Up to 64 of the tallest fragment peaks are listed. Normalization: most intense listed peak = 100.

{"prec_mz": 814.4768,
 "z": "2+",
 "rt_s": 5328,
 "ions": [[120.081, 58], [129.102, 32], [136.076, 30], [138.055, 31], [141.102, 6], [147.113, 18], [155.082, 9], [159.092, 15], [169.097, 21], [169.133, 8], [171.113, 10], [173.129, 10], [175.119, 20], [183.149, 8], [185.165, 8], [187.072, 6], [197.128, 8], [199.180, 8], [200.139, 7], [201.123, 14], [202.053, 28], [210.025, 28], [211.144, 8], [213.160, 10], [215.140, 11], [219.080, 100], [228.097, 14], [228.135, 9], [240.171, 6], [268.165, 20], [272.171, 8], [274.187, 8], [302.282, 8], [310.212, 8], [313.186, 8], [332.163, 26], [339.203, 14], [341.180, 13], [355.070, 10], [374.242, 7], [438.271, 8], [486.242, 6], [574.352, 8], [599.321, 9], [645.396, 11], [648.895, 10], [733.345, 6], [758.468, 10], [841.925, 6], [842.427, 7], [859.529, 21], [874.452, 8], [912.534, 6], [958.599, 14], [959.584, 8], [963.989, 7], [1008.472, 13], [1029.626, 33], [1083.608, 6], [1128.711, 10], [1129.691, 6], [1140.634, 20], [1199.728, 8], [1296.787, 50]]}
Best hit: AM[Oxidation]LPAVAVTLASLGAVK, confident
PTMs: oxidation on M2
Molecular formula: C73H130N18O21S
Bond coverage: 12 of 16
Source protein: Cell death suppressor protein (PAO-like, D8LGA0)
Position in protein: 465-481
Fragment annotation: {"147.11": "y1+ +K", "374.24": "y4+ +GAV", "574.35": "y6+ +SL", "645.40": "y7+ +A", "758.47": "y8+ +L", "859.53": "y9+ +T", "958.60": "y10+ +V", "1029.63": "y11+ +A", "1128.71": "y12+ +V", "1199.73": "y13+ +A", "1296.79": "y14+ +P", "648.90": "y14++", "219.08": "b2+ +AM[Oxidation]", "332.16": "b3+ +L", "599.32": "b6+ +PAV", "129.10": "y1-H2O+", "155.08": "b2-CH4SO+", "268.17": "b3-CH4SO+", "228.14": "GAV internal", "339.20": "PAVA internal", "438.27": "PAVAV internal"}

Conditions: Source species: Ectocarpus siliculosus. Sample details: strain: Ec32; material: histones from isolated nuclei; extract: acid-extracted histones, SDS-PAGE gel band, protease digest. The enzyme used for digestion was trypsin. Instrument = Q Exactive HF-X; fragmentation = HCD.